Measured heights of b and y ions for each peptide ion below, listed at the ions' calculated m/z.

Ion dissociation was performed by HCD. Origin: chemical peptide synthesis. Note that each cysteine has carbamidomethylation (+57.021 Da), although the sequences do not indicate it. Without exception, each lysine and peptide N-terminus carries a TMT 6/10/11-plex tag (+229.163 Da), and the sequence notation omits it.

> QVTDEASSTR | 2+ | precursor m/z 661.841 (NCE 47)
175.119,100 <y1>
276.167,13 <y2>
358.229,95 <b1>
363.199,9 <y3>
450.231,12 <y4>
457.297,31 <b2>
521.268,45 <y5>
558.345,18 <b3>
650.310,61 <y6>
673.372,71 <b4>
765.337,7 <y7>
802.414,48 <b5>
866.385,9 <y8>
873.452,11 <b6>
960.484,9 <b7>
965.453,11 <y9>

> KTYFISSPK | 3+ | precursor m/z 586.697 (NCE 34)
237.168,16 <y2 2+>
280.684,5 <y3 2+>
294.218,7 <b1 2+>
344.742,16 <b2 2+>
376.276,15 <y1>
426.273,64 <b3 2+>
473.328,79 <y2>
499.807,100 <b4 2+>
556.349,71 <b5 2+>
560.361,25 <y3>
599.865,50 <b6 2+>
643.381,29 <b7 2+>
647.393,68 <y4>
760.477,19 <y5>
851.539,3 <b3>
907.545,10 <y6>
998.608,4 <b4>
1070.608,3 <y7>
1111.692,3 <b5>
1171.656,2 <y8>
1198.724,2 <b6>
1285.756,3 <b7>

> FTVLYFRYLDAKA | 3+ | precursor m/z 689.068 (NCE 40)
377.239,35 <b1>
447.313,28 <y2>
478.286,39 <b2>
518.350,100 <y3>
577.355,40 <b3>
578.839,15 <b7 2+>
633.377,41 <y4>
690.439,77 <b4>
746.461,25 <y5>
774.427,66 <b10 2+>
844.982,12 <y12 2+>
853.502,49 <b5>
909.524,28 <y6>
1000.570,9 <b6>

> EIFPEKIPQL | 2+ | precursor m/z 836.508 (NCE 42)
260.160,5 <y2>
357.213,18 <y3>
359.213,100 <b1>
470.297,2 <y4>
472.297,58 <b2>
601.863,51 <b6 2+>
619.365,49 <b3>
658.405,13 <b7 2+>
716.418,2 <b4>
770.961,2 <b9 2+>
827.555,2 <y5>
845.461,13 <b5>
956.598,2 <y6>
1053.651,5 <y7>
1200.719,2 <y8>
1202.719,3 <b6>

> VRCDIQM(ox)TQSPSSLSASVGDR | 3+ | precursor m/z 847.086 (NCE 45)
175.119,61 <y1>
243.174,6 <b2 2+>
290.146,4 <y2>
323.189,4 <b3 2+>
329.239,11 <b1>
347.167,8 <y3>
380.702,100 <b4 2+>
437.244,10 <b5 2+>
446.236,7 <y4>
485.340,6 <b2>
501.274,44 <b6 2+>
533.268,12 <y5>
574.791,5 <b7 2+>
604.305,12 <y6>
691.337,21 <y7>
760.397,43 <b4>
804.421,12 <y8>
873.481,14 <b5>
891.453,15 <y9>
978.485,19 <y10>
1001.540,14 <b6>
1075.538,33 <y11>
1162.570,14 <y12>
1290.628,4 <y13>
1391.676,2 <y14>

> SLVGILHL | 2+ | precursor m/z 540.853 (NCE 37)
269.161,80 <y2>
317.202,8 <b1>
382.245,8 <y3>
430.286,16 <b2>
475.305,7 <b7 2+>
529.355,19 <b3>
552.350,1 <y5>
586.376,88 <b4>
699.460,100 <b5>
812.544,61 <b6>

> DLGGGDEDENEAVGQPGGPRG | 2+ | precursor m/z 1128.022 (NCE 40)
329.193,8 <y3>
345.197,100 <b1>
386.215,8 <y4>
443.236,3 <y5>
458.281,17 <b2>
515.303,15 <b3>
540.289,32 <y6>
572.324,8 <b4>
629.346,4 <b5>
668.347,4 <y7>
725.369,11 <y8>
744.373,19 <b6>
824.437,5 <y9>
873.415,5 <b7>
895.474,12 <y10>
988.442,12 <b8>
1024.517,3 <y11>
1117.485,4 <b9>
1138.560,6 <y12>
1231.528,4 <b10>
1267.603,12 <y13>
1360.570,4 <b11>
1382.630,2 <y14>
1431.607,3 <b12>
1511.672,6 <y15>
1530.676,1 <b13>
1797.763,1 <y19>
1910.848,1 <y20>

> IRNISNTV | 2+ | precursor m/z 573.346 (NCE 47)
118.086,50 <y1>
219.134,85 <y2>
343.254,100 <b1>
363.745,23 <b4 2+>
407.261,54 <b5 2+>
464.282,65 <b6 2+>
499.355,35 <b2>
514.806,15 <b7 2+>
613.398,31 <b3>
726.482,8 <b4>
803.437,8 <y7>
813.514,23 <b5>
927.557,35 <b6>

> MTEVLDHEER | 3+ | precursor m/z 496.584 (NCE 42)
175.119,29 <y1>
285.635,16 <y4 2+>
304.162,30 <y2>
343.149,4 <y5 2+>
361.211,24 <b1>
399.691,2 <y6 2+>
433.204,22 <y3>
462.258,34 <b2>
570.263,45 <y4>
591.301,100 <b3>
685.290,18 <y5>
690.369,20 <b4>
798.374,9 <y6>
803.453,2 <b5>
897.442,2 <y7>
918.480,6 <b6>

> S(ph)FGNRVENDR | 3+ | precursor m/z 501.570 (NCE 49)
175.119,100 <y1>
290.146,8 <y2>
394.704,1 <y6 2+>
397.169,5 <b1>
404.189,23 <y3>
436.205,1 <b5 2+>
480.236,6 <y8 2+>
533.231,29 <y4>
601.258,3 <b3>
632.300,19 <y5>